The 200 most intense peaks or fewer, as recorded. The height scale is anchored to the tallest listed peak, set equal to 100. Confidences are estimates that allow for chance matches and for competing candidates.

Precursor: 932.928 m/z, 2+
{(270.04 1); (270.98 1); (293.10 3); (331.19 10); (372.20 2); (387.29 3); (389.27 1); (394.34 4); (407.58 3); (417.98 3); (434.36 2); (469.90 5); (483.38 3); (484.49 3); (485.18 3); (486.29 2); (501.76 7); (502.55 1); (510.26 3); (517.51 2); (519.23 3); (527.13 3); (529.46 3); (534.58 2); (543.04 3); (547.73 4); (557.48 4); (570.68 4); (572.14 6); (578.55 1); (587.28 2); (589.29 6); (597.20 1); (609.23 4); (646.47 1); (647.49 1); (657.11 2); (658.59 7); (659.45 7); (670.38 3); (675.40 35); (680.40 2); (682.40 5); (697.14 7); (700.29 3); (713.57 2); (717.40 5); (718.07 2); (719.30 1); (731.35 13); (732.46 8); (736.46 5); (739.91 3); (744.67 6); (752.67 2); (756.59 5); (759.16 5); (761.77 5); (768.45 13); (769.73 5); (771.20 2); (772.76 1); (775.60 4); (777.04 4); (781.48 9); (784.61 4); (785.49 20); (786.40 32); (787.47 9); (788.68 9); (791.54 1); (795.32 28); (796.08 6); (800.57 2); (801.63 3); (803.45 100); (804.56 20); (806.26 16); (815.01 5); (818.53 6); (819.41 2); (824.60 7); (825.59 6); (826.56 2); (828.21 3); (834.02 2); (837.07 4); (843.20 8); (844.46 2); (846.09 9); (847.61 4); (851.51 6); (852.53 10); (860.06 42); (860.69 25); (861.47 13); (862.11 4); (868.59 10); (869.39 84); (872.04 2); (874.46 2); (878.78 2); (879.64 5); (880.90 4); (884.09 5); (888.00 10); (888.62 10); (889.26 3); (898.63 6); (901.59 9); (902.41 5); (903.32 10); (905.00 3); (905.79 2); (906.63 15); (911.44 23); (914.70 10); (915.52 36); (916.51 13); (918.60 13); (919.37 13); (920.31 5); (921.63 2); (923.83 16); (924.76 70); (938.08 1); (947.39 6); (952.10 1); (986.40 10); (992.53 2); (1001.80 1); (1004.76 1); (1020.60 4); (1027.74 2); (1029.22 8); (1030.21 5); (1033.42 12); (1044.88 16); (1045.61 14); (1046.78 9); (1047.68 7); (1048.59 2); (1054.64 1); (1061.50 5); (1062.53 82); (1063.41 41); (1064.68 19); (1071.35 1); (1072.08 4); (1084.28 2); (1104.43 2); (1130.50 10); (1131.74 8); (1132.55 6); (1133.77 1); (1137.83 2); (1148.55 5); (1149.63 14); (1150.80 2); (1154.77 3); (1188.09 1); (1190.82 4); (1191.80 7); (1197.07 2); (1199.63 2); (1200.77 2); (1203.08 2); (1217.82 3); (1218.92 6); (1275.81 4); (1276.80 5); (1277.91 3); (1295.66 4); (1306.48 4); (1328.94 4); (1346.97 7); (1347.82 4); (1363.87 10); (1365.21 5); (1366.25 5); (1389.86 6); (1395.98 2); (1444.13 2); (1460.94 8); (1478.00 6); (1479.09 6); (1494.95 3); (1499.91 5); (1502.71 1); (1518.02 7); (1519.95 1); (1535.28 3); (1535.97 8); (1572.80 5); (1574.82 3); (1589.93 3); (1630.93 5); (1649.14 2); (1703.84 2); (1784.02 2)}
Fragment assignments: 519.23 y(4) | 675.40 y(5) | 803.45 y(6) | 918.60 y(7) | 1148.55 y(9) | 1276.80 y(10) | 1363.87 y(11) | 331.19 b(3) | 589.29 b(6) | 717.40 b(7) | 818.53 b(8) | 947.39 b(9) | 1062.53 b(10) | 860.06 b(15)^2 | 387.29 y(3)-H2O | 785.49 y(6)-H2O | 901.59 y(7)-NH3 | 1130.50 y(9)-H2O | 485.18 b(5)-NH3 | 700.29 b(7)-NH3 | 1045.61 b(10)-NH3 | 1572.80 b(14)-NH3 | 786.40 y(6)-NH3 or b(14)-H2O^2 | 923.83 parent-H2O^2 | 804.56 y(6) 13C | 819.41 b(8) 13C | 902.41 y(7)-NH3 13C | 1046.78 b(10)-NH3 13C | 1063.41 b(10) 13C | 1277.91 y(10) 13C
Suggested sequence: GC(cam)LGNSKTEDQRNEEK (99%)
Molecular formula: C72H121N25O31S
Theoretical neutral mass: 1863.8381 Da
Explained intensity: 34%
Protein match: Guanine nucleotide-binding protein G(s) subunit alpha isoforms short (Gnas, P63094)
Measured neutral mass: 1863.841 Da
Order taken from the database: G1-L3, G4-N5, N13-E15

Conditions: The sample comes from Mus musculus. Recorded for this sample: strain: 4T1; material: extracellular vesicles; treatment: paclitaxel; time: 72 h; medium: EV-depleted medium with 5% FBS. Recorded on LTQ Orbitrap Elite. Fragment masses are of low resolution, good to about 0.5 m/z.